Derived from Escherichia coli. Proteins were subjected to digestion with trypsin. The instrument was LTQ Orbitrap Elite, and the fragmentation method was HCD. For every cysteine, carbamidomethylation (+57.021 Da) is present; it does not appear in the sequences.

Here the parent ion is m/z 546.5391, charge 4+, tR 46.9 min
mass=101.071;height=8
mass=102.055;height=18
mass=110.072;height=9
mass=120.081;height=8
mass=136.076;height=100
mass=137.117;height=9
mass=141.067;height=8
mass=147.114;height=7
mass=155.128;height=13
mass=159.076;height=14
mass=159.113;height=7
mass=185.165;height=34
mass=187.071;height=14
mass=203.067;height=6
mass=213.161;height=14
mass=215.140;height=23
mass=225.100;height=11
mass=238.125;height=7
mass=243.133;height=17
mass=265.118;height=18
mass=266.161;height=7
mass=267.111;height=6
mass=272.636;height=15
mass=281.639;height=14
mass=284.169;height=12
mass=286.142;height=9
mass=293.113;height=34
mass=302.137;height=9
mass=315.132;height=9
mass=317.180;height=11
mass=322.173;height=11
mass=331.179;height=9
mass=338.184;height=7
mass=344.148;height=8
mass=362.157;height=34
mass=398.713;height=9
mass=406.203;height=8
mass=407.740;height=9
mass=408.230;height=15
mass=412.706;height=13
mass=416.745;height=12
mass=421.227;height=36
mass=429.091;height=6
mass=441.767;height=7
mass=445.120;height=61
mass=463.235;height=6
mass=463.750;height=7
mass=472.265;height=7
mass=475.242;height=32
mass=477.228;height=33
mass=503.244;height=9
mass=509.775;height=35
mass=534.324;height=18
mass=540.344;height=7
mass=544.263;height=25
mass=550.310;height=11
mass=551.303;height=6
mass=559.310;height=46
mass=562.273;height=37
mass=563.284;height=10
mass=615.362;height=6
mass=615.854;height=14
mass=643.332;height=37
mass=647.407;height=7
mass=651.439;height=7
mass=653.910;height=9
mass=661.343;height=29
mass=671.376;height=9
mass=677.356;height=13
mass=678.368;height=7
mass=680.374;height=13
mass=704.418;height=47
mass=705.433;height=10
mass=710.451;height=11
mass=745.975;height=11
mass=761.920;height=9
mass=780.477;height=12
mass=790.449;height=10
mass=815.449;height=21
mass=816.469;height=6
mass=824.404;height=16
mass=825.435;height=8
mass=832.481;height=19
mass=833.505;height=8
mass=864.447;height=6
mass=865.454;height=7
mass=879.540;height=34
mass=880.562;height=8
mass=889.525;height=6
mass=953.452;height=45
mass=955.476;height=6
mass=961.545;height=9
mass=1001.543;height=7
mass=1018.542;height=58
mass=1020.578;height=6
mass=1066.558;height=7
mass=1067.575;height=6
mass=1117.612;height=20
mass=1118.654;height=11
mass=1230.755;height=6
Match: SHHISVYEIVGEQGLLHEK(+8) (prob. 0.99)
Mods: a heavy SILAC label on K19
Mass error: +0.5 ppm
Share of listed intensity explained: 71%
Bond coverage: 15 of 18
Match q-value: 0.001
Taxon: Escherichia coli
Observed mass: 2182.127 Da
Order not fixed by the main ion series: S1-H2, G11-E12
Peak assignments: 101.071 is immonium Q, 102.055 is immonium E, 110.072 is immonium H, 136.076 is immonium Y, 137.117 is y1-H2O, 155.128 is y1, 159.076 is int GE-CO, 185.165 is int IV-CO, 187.071 is int GE, 213.161 is int IV, 215.140 is int EI-CO, 225.100 is b2, 238.125 is b4^2, 243.133 is int EI, 265.118 is int YE-CO, 266.161 is y2-H2O, 267.111 is int HE, 272.636 is b5-H2O^2, 281.639 is b5^2, 284.169 is y2, 286.142 is int VGE, 293.113 is int YE, 315.132 is int GEQ, 322.173 is b6-H2O^2, 331.179 is b6^2, 338.184 is int HIS, 344.148 is b3-H2O, 362.157 is b3, 407.740 is y7-H2O^2, 408.230 is y7-NH3^2, 412.706 is b7^2, 416.745 is y7^2, 421.227 is y3, 472.265 is y8-H2O^2, 475.242 is b4, 477.228 is b8^2, 509.775 is y9^2, 544.263 is b5-H2O, 550.310 is y10-H2O^2, 559.310 is y10^2, 562.273 is b5, 615.854 is y11^2, 643.332 is b6-H2O, 647.407 is y5, 661.343 is b6, 671.376 is y12-H2O^2, 680.374 is y12^2, 704.418 is y6, 815.449 is y7-NH3, 824.404 is b7, 832.481 is y7, 953.452 is b8, 1018.542 is y9, 1117.612 is y10